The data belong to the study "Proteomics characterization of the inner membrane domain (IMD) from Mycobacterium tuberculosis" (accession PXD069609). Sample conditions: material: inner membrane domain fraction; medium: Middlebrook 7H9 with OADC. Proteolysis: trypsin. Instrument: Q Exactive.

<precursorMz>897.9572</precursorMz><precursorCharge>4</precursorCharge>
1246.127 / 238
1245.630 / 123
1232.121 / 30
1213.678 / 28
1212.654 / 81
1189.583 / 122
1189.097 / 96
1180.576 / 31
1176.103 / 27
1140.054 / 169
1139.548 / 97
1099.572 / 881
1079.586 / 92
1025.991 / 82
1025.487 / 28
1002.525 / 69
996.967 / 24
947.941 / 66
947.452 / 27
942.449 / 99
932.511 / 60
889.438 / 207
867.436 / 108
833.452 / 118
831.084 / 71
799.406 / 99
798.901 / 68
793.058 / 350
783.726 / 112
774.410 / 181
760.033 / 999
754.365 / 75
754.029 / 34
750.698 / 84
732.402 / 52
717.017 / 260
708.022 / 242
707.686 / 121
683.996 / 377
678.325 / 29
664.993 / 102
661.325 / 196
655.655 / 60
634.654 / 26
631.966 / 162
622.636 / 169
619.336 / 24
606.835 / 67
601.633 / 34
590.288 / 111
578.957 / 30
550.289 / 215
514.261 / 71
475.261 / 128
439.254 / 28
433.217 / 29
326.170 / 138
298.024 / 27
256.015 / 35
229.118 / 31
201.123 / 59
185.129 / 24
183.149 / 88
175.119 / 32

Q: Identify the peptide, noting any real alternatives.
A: ERLDELADQLRQEHC(+57.02)VGVEVLPLDLADTQAR [99%]

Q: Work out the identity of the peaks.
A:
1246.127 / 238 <b21++ M+1>
1245.630 / 123 <b21++>
1232.121 / 30 <unassigned>
1213.678 / 28 <unassigned>
1212.654 / 81 <y11>
1189.583 / 122 <b20++ M+1>
1189.097 / 96 <b20++>
1180.576 / 31 <b20-NH3++>
1176.103 / 27 <unassigned>
1140.054 / 169 <b19++ M+1>
1139.548 / 97 <b19++>
1099.572 / 881 <y10>
1079.586 / 92 <unassigned>
1025.991 / 82 <unassigned>
1025.487 / 28 <b17++>
1002.525 / 69 <y9>
996.967 / 24 <b16++>
947.941 / 66 <unassigned>
947.452 / 27 <b15++>
942.449 / 99 <b8>
932.511 / 60 <unassigned>
889.438 / 207 <y8>
867.436 / 108 <b14++>
833.452 / 118 <unassigned>
831.084 / 71 <unassigned>
799.406 / 99 <b13++ M+1>
798.901 / 68 <b13++>
793.058 / 350 <b20+++>
783.726 / 112 <unassigned>
774.410 / 181 <y7>
760.033 / 999 <b19+++>
754.365 / 75 <unassigned>
754.029 / 34 <unassigned>
750.698 / 84 <y20+++>
732.402 / 52 <unassigned>
717.017 / 260 <b18+++>
708.022 / 242 <y19+++>
707.686 / 121 <unassigned>
683.996 / 377 <b17+++>
678.325 / 29 <unassigned>
664.993 / 102 <b16+++>
661.325 / 196 <y6>
655.655 / 60 <unassigned>
634.654 / 26 <unassigned>
631.966 / 162 <b15+++>
622.636 / 169 <unassigned>
619.336 / 24 <unassigned>
606.835 / 67 <y11++>
601.633 / 34 <unassigned>
590.288 / 111 <y5>
578.957 / 30 <unassigned>
550.289 / 215 <y10++>
514.261 / 71 <b4>
475.261 / 128 <y4>
439.254 / 28 <internal EVLP>
433.217 / 29 <unassigned>
326.170 / 138 <internal PLD>
298.024 / 27 <unassigned>
256.015 / 35 <unassigned>
229.118 / 31 <internal LD>
201.123 / 59 <internal LD-CO>
185.129 / 24 <internal LA>
183.149 / 88 <unassigned>
175.119 / 32 <y1>